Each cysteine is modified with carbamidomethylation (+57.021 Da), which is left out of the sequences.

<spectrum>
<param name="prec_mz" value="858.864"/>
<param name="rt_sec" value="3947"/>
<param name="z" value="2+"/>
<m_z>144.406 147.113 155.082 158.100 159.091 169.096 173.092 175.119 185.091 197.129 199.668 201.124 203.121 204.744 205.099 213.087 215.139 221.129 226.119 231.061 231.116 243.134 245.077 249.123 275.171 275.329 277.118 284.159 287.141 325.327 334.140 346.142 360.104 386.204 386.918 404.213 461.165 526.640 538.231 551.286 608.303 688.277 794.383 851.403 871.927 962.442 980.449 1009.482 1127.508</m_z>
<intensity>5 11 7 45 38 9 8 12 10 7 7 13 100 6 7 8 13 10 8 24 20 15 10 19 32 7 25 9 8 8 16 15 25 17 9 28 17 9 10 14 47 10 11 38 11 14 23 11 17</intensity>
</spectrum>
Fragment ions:
147.113  y1+ +K
275.171  y3+ +GA
404.213  y4+ +E
551.286  y5+ +F
608.303  y6+ +G
794.383  y7+ +W
851.403  y8+ +G
980.449  y9+ +E
1127.508  y10+ +F
231.116  b2+ +MV
346.142  b3+ +D
461.165  b4+ +D
201.124  y2-NH3+
386.204  y4-H2O+
962.442  y9-H2O+
203.121  a2+
205.099  GF internal
231.061  DD internal
245.077  DE internal
249.123  EF-CO internal
277.118  EF internal
334.140  FEG internal
360.104  DDE internal
159.091  imm W
Peptide matches:
- MVDDEFEGWGFEGAK	99%
Modifications: none
Formula: C77H105N17O26S
Bond coverage: 12 of 14
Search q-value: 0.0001
Source protein: RNA helicase (MMYC01_207842, A0A175W0C0)
Residues: 115-129
Species: Madurella mycetomatis
Precursor neutral mass: 1715.713 Da

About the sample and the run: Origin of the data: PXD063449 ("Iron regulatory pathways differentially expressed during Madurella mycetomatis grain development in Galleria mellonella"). Origin (species): Madurella mycetomatis. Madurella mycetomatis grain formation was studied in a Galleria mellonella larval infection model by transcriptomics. Sample conditions: strain: MM55; material: mycelia; treatment: iron limitation; time: 7 days; medium: iron-deplete yeast nitrogen base with glucose and glutamine, pH 6.5; extract: SDS lysate, FASP tryptic digest. The proteins were cleaved with trypsin. These are HCD spectra acquired on Q Exactive.